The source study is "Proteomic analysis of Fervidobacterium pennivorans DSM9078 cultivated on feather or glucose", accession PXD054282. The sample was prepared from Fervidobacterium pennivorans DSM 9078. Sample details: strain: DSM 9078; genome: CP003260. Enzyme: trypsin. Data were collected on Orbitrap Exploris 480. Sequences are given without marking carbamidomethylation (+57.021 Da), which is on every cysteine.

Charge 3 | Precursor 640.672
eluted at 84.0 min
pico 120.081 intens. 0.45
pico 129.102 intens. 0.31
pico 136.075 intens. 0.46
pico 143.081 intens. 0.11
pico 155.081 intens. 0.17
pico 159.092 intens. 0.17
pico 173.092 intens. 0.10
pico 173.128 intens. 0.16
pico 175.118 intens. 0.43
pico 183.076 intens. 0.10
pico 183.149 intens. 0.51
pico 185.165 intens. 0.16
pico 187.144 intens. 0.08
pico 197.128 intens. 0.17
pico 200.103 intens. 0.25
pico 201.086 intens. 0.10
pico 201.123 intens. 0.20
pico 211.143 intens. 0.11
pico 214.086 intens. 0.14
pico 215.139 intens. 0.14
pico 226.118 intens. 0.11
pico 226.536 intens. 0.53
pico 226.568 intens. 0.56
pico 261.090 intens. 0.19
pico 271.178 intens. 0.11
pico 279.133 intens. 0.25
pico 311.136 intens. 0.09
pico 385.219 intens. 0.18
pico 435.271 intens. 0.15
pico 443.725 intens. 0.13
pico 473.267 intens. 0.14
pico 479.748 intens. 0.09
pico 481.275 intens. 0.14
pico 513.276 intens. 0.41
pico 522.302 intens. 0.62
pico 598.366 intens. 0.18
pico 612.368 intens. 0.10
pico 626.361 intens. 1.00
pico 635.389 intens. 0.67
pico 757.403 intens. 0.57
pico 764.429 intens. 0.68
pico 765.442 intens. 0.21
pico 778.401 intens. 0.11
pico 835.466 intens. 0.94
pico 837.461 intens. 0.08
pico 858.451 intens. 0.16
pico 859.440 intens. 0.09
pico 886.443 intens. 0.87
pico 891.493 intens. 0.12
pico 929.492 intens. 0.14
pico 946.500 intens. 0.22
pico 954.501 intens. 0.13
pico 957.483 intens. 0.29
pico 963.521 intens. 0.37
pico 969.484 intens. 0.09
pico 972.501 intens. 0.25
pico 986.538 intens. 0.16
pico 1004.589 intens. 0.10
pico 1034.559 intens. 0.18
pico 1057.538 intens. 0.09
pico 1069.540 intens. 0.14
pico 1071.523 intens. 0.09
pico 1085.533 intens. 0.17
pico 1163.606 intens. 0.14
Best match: RLDQLMEAQAEISFIR (0.99)
Modified residues: none
Elemental formula: C83H138N24O26S
Share of listed intensity explained: 64%
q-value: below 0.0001
Organism: Fervidobacterium pennivorans
Neutral mass: 1918.994 Da
Order not fixed by the main ion series: R1-D3, F14-I15
Assigned peaks: 120.081 [immonium F] | 173.092 [internal-EA-CO] | 173.128 [internal-IS-CO] | 175.118 [y1] | 183.076 [internal-EA-H2O] | 200.103 [internal-AQ] | 201.086 [internal-EA] | 201.123 [internal-IS] | 261.090 [internal-ME] | 271.178 [y2-NH3] | 385.219 [b3] | 435.271 [y3] | 443.725 [b7²⁺] | 473.267 [y8-H2O²⁺] | 513.276 [b4] | 522.302 [y4] | 598.366 [a5] | 626.361 [b5] | 635.389 [y5] | 757.403 [b6] | 764.429 [y6] | 835.466 [y7] | 858.451 [a7] | 886.443 [b7] | 929.492 [a8] | 946.500 [y8-NH3] | 957.483 [b8] | 963.521 [y8] | 1034.559 [y9] | 1057.538 [a9] | 1085.533 [b9] | 1163.606 [y10]